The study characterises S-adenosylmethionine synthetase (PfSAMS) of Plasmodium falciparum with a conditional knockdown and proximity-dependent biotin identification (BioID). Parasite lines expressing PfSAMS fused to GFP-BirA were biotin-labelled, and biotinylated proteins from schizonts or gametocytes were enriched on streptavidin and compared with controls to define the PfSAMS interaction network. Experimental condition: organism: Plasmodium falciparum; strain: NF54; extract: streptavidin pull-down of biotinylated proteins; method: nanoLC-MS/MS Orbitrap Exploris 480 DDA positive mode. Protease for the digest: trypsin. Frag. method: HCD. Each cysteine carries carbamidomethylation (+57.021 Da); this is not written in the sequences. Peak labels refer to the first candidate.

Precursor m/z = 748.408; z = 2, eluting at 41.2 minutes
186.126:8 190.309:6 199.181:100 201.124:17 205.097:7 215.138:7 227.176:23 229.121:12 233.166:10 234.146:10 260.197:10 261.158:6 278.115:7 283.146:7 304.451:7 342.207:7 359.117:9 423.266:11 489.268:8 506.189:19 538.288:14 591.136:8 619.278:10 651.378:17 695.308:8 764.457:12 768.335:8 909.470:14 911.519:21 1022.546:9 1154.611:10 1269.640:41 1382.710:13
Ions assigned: 260.197 -> y2 +IK, 423.266 -> y3 +Y, 538.288 -> y4 +D, 651.378 -> y5 +L, 764.457 -> y6 +I, 911.519 -> y7 +F, 1154.611 -> y9 +DQ, 1269.640 -> y10 +D, 1382.710 -> y11 +I, 227.176 -> b2 +II, 342.207 -> b3 +D, 199.181 -> a2, 201.124 -> internal ID-28, 229.121 -> internal ID, 233.166 -> internal FI-28, 261.158 -> internal FI, 489.268 -> internal FILD, 506.189 -> internal DDQF
Top hit: IIDDQFILDYIK (0.99)
Modifications: none
Backbone bonds with an ion: 9 of 11
Precursor neutral mass: 1494.801 Da